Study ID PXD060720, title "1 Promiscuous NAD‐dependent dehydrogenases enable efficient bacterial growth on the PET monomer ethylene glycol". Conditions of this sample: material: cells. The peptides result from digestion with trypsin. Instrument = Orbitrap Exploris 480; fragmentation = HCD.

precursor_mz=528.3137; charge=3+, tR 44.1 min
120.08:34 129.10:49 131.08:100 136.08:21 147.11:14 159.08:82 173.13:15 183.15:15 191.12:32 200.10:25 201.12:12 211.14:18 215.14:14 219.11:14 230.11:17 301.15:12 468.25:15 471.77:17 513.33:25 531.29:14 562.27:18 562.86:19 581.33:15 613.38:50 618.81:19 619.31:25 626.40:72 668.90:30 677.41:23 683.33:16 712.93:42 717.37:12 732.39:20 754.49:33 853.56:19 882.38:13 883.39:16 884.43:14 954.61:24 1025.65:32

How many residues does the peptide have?
Residues: 15.

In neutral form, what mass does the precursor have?
1581.919 Da, from (m/z − 1.00728) × 3.

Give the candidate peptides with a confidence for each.
SAAQTVATVKPLQIR
Match confidence: confident, 99%

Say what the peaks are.
  626.40 y5
  754.49 y6
  853.56 y7
  954.61 y8
  1025.65 y9
  513.33 y9++
  562.86 y10++
  613.38 y11++
  677.41 y12++
  712.93 y13++
  159.08 b2
  230.11 b3
  668.90 y12-NH3++
  131.08 a2
  173.13 internal TV-CO
  183.15 internal PL-CO
  200.10 internal AQ
  201.12 internal TV
  211.14 internal PL
  301.15 internal AQT

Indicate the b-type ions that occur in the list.
b2 and b3.

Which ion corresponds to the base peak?
m/z 131.08 = a2; the first 2 residues (SA), charge 1+, minus CO.